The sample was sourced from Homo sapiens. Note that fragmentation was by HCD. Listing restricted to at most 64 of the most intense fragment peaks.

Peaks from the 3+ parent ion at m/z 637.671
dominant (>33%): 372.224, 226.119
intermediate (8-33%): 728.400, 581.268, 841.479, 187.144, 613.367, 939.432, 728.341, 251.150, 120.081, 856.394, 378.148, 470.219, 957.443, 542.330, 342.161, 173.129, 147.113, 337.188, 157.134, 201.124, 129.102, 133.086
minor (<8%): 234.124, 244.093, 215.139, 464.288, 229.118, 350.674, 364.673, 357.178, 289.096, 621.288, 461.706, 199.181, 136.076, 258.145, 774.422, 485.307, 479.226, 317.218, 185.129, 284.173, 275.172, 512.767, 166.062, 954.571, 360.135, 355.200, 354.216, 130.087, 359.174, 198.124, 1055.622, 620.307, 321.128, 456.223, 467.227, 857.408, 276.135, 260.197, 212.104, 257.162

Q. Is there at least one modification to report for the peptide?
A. No.

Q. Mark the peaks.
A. [(120.081, "immonium F"), (129.102, "y1-H2O"), (130.087, "y1-NH3"), (147.113, "y1"), (187.144, "int. TL-CO"), (198.124, "int. PQ-CO"), (201.124, "int. LD-CO"), (215.139, "int. TL"), (226.119, "int. PQ"), (229.118, "int. LD"), (244.093, "int. EN"), (251.150, "b2"), (257.162, "y2-H2O"), (258.145, "y2-NH3"), (275.172, "y2"), (276.135, "int. FQ"), (354.216, "y3-H2O"), (355.200, "y3-NH3"), (357.178, "int. LDAG"), (364.673, "b6^2"), (372.224, "y3"), (467.227, "b4"), (470.219, "b8-H2O^2"), (479.226, "b8^2"), (485.307, "y4"), (542.330, "y5"), (581.268, "b5"), (613.367, "y6"), (728.341, "b6"), (728.400, "y7"), (841.479, "y8"), (856.394, "b7"), (939.432, "b8-H2O"), (954.571, "y9"), (957.443, "b8")]

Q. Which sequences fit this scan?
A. IHSENFQTLLDAGLPQK, 99%

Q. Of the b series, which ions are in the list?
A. b2, b4, b5, b6, b7 and b8.

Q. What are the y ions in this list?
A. y1, y2, y3, y4, y5, y6, y7, y8 and y9.

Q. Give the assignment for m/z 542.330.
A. The annotation at m/z 542.330 is y5, which stands for the last 5 residues (GLPQK), charge 1+.

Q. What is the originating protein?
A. Heterogeneous nuclear ribonucleoprotein Q (SYNCRIP, O60506), residues 22 to 38.